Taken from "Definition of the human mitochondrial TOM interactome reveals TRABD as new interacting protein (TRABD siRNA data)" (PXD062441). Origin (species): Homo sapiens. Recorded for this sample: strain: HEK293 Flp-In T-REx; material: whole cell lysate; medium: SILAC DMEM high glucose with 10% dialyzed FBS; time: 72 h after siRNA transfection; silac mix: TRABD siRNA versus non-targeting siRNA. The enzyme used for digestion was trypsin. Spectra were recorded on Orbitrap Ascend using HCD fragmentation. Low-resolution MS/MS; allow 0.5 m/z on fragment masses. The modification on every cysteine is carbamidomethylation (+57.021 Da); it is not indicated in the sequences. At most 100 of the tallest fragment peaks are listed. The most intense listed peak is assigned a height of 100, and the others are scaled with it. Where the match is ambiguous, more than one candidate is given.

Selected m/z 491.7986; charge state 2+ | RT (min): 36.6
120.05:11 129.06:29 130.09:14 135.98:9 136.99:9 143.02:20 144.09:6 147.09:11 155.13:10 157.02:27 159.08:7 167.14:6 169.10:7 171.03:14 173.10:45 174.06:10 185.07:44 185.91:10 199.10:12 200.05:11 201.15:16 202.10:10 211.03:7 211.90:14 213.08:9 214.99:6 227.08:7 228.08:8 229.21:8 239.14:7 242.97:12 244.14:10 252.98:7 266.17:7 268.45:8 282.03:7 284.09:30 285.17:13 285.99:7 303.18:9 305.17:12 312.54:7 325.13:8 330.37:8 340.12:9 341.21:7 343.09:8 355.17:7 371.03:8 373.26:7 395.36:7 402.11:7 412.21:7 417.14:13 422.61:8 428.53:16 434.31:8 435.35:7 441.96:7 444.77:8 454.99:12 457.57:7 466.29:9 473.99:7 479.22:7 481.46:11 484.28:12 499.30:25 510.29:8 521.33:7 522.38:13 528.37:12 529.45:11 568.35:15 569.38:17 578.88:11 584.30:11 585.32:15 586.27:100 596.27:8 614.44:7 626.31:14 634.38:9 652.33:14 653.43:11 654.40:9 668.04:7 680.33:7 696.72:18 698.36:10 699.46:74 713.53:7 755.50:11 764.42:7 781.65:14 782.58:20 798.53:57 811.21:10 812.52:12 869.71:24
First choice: IAVISGVGTR[+10.0083] (prob. 0.99)
Calculated monoisotopic mass: 981.5846 Da
Share of listed intensity explained: 32%
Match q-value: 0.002
Neutral mass: 981.583 Da
Peak annotations: a2 = 157.02, y1 or b2 = 185.07, b3-H2O = 266.17, b3 = 284.09, y3-H2O = 325.13, y3 = 343.09, b5-H2O = 466.29, b5 = 484.28, y5 = 499.30, y6 = 586.27, y7 = 699.46, y8 = 798.53, y9 = 869.71